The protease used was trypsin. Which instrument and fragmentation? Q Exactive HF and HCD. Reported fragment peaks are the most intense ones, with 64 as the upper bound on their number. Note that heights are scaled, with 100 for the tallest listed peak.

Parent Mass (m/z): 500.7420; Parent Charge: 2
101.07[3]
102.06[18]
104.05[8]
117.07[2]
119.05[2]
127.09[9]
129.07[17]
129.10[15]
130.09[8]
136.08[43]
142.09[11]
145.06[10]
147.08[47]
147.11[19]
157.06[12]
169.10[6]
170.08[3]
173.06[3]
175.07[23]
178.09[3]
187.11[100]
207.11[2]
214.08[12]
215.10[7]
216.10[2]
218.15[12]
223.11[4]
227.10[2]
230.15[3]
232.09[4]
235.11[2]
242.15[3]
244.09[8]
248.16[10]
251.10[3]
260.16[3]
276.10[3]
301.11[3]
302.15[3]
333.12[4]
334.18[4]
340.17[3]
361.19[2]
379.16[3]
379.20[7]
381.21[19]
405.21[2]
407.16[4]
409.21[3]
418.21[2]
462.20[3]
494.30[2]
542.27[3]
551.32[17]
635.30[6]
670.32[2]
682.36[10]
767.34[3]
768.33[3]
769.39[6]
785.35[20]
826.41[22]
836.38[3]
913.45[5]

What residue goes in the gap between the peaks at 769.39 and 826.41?
The separation is 57.02, consistent with glycine (G) at residue mass 57.02.

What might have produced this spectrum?
SSGSMGIYAK, 0.99

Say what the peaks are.
imm M (104.05), internal SG-CO (117.07), y1-H2O (129.10), y1-NH3 (130.09), imm Y (136.08), internal SG (145.06), a2 (147.08), y1 (147.11), b2-H2O (157.06), b2 (175.07), internal YA-CO (207.11), b3-H2O (214.08), y2 (218.15), b3 (232.09), internal YA (235.11), internal GSM (276.10), b4-H2O (301.11), internal MGI (302.15), internal GSMG (333.12), internal GIY (334.18), y3 (381.21), y4 (494.30), y5 (551.32), y6 (682.36), y7 (769.39), y8 (826.41), y9 (913.45)

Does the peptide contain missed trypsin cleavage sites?
No site was missed.

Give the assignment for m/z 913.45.
m/z 913.45 corresponds to y9, i.e. the last 9 residues (SGSMGIYAK), charge 1+.

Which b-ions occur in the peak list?
b2 and b3.